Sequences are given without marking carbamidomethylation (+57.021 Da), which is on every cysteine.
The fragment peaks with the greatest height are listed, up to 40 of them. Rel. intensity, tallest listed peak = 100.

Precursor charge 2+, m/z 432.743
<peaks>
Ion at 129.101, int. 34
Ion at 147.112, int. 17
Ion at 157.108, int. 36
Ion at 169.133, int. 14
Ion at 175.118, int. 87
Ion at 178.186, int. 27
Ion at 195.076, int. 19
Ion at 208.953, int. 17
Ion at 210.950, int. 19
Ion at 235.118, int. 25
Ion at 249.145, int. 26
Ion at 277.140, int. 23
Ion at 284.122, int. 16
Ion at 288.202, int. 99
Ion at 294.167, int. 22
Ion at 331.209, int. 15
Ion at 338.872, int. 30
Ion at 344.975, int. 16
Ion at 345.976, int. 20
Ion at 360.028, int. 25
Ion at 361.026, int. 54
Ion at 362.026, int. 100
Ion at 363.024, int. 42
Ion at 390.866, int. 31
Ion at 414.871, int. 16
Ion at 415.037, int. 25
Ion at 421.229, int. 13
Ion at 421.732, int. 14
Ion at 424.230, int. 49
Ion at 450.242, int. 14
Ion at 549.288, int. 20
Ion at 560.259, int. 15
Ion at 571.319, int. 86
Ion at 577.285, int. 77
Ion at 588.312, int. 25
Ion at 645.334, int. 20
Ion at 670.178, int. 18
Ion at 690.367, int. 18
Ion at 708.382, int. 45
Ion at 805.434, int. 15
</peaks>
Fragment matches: [(175.118, "y1 +R"), (288.202, "y2 +L"), (571.319, "y5 +PGE"), (708.382, "y6 +H"), (294.167, "b2 +RH"), (577.285, "b5 +PGE"), (690.367, "b6 +L"), (157.108, "y1-18"), (277.140, "b2-17"), (560.259, "b5-17"), (549.288, "a5"), (424.230, "parent-17^2"), (235.118, "int. HP"), (284.122, "int. PGE")]
Putative IDs:
1) RHPGELR, probable
Molecular formula: C36H61N15O10; Explained intensity: 48%; Cleavages seen: 4 of 6; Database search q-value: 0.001; Source protein: C4b-binding protein alpha chain (C4BPA, P04003); Location: 114-120; Protein's organism: Homo sapiens; Observed mass: 863.471 Da; Residues whose order the peaks leave open: P3-E5

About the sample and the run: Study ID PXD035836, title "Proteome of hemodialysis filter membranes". The sample material stems from Homo sapiens. Sample details: material: hemodialysis membrane eluate; clinical group: end stage renal disease; treatment: hemodialysis; extract: chaotropic buffer elution; method: Orbitrap Fusion Lumos. Proteins were digested with trypsin. The spectra were recorded with HCD fragmentation.